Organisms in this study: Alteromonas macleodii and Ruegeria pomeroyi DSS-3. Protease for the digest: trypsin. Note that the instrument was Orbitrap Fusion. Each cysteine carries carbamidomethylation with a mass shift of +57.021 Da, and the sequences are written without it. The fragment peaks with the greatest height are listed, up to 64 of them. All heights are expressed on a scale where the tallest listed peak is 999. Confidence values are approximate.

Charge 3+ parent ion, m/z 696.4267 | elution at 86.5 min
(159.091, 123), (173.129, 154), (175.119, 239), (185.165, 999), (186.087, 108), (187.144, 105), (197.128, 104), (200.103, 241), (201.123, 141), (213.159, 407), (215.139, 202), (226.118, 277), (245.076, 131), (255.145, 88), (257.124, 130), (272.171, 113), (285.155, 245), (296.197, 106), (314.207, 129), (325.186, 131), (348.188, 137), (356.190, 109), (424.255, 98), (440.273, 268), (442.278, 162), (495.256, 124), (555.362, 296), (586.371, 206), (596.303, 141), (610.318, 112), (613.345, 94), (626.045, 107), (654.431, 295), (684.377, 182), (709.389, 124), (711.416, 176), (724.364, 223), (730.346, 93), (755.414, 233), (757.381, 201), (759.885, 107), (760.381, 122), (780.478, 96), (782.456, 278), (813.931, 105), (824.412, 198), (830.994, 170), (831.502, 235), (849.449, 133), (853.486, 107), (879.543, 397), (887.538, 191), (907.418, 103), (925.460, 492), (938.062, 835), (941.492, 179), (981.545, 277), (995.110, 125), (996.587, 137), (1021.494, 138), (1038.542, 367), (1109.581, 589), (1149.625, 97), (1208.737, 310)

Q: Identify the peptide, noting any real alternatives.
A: VITLTGRPELKPQVIAVPR (99%)

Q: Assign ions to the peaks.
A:
- 175.119: y1
- 185.165: a2
- 213.159: b2
- 255.145: y2-NH3
- 272.171: y2
- 296.197: b3-H2O
- 314.207: b3
- 325.186: internal PQV
- 440.273: y8++
- 442.278: y4
- 555.362: y5
- 654.431: y6
- 780.478: y14++
- 830.994: y15++
- 831.502: y15++ isotope
- 879.543: y8
- 887.538: y16++
- 938.062: y17++
- 1208.737: b11
Probable co-eluting peptide: VGQALTDLTFSNK, 2+, precursor 697.37. Ions: b3 285.155, y3 348.188, b4 356.190, y4 495.256, y5 596.303, y6 709.389, y7 824.412, y8 925.460, y9 1038.542, y10 1109.581